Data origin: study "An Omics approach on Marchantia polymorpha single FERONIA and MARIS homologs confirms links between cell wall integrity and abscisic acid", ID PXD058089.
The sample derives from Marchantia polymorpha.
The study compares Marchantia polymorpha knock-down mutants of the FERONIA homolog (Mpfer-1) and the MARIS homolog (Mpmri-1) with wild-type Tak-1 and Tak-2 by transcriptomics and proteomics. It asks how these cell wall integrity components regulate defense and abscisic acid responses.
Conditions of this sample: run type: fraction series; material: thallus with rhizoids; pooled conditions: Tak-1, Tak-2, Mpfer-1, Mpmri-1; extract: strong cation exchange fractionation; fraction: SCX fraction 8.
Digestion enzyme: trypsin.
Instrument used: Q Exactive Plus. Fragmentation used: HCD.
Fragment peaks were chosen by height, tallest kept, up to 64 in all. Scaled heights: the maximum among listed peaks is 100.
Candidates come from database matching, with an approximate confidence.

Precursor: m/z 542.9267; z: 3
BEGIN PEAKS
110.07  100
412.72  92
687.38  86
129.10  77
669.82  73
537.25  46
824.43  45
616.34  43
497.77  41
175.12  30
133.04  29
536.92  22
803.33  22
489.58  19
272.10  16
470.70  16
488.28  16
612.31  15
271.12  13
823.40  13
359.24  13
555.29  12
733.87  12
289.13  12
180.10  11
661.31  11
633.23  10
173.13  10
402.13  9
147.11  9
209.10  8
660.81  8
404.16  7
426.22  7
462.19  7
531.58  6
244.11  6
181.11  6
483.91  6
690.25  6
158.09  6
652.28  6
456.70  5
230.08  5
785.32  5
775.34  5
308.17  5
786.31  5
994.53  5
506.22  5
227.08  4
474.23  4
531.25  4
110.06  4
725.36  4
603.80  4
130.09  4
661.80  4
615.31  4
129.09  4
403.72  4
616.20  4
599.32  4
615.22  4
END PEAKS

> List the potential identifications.
C[Carbamidomethyl]KDNN[Deamidated]GIHAQEALR
Conf.: near certain
Runners-up: -

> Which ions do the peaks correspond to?
ion	m/z
y_1	175.12
y_3	359.24
y_4	488.28
y_5	616.34
y_6	687.38
y_7	824.43
y_7²⁺	412.72
y_9²⁺	497.77
y_10²⁺	555.29
y_11²⁺	612.31
y_12²⁺	669.82
y_13²⁺	733.87
y_13³⁺	489.58
b_2	289.13
b_3	404.16
b_5	633.23
b_6	690.25
b_7	803.33
b_8²⁺	470.70
b_9²⁺	506.22
y_1-NH3	158.09
y_5-NH3	599.32
y_7-H2O²⁺	403.72
y_11-NH3²⁺	603.80
y_12-H2O²⁺	660.81
y_12-NH3²⁺	661.31
y_13-NH3²⁺	725.36
b_2-H2O	271.12
b_2-NH3	272.10
b_5-H2O	615.22
b_5-NH3	616.20
b_7-H2O	785.32
b_7-NH3	786.31
b_8-NH3²⁺	462.19
a_1	133.04
a_7	775.34
p-H2O³⁺	536.92
p-NH3³⁺	537.25
int. HA-CO	181.11
int. HA	209.10
int. DN	230.08
int. GIH	308.17
int. DNN[Deamidated]G	402.13
H immonium	110.07